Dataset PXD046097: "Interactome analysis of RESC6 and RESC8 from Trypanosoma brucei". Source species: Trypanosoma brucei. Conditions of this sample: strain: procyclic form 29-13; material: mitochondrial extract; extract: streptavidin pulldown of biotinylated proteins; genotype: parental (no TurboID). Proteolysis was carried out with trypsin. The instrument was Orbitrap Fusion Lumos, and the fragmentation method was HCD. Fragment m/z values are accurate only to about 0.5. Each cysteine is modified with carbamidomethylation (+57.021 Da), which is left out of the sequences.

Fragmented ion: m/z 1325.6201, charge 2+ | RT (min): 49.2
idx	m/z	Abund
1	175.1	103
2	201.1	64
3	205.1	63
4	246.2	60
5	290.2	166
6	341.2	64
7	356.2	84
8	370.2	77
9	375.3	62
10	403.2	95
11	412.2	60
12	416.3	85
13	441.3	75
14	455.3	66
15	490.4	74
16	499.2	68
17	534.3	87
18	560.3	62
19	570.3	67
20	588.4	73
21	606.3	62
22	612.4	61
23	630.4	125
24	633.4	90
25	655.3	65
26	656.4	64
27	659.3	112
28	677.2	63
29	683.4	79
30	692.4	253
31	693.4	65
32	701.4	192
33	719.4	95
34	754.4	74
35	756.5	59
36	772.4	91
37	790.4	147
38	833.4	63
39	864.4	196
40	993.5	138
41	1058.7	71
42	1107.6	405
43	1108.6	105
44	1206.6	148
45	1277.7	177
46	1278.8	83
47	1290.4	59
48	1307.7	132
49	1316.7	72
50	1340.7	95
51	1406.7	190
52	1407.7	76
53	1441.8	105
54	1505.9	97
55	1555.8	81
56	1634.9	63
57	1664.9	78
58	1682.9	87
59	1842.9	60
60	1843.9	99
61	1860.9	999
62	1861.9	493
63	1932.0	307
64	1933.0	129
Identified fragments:
- 175.1: y1+ +R
- 534.3: y5+
- 692.4: y7+ +SA
- 864.4: y9+ +GD
- 993.5: y10+ +E
- 1107.6: y11+ +N
- 1206.6: y12+ +V
- 1277.7: y13+ +A
- 1406.7: y14+ +E
- 1505.9: y15+ +V
- 1634.9: y16+ +E
- 1860.9: y18+ +PE
- 1932.0: y19+ +A
- 1290.4: y26++
- 290.2: b3+ +AAF
- 403.2: b4+ +L
- 490.4: b5+ +S
- 719.4: b8+ +GTA
- 1843.9: b19+
- 416.3: y4-NH3+
- 588.4: y6-NH3+
- 1842.9: y18-H2O+
- 630.4: b7-H2O+
- 701.4: b8-H2O+
- 772.4: b9-H2O+
- 375.3: a4+
- 790.4: b9+ or y8-NH3+
- 1316.7: precursor-H2O++
- 693.4: y7+ 13C
- 1108.6: y11+ 13C
- 1278.8: y13+ 13C
- 1407.7: y14+ 13C
- 1861.9: y18+ 13C
- 1933.0: y19+ 13C
Best candidate: AAFLSGTAAPEEVEAVNEGDSATNGSR - very high
Mods: none
Mass error: +3.9 ppm
From protein: Nucleoside diphosphate kinase (Tb11.02.1260, Q386D5)
Position in protein: 64-90
Species: Trypanosoma brucei
Precursor neutral mass: 2649.226 Da
Residues the ladder does not order: A2-F3, G6-A8, P10-E11, S21-A22, T23-S26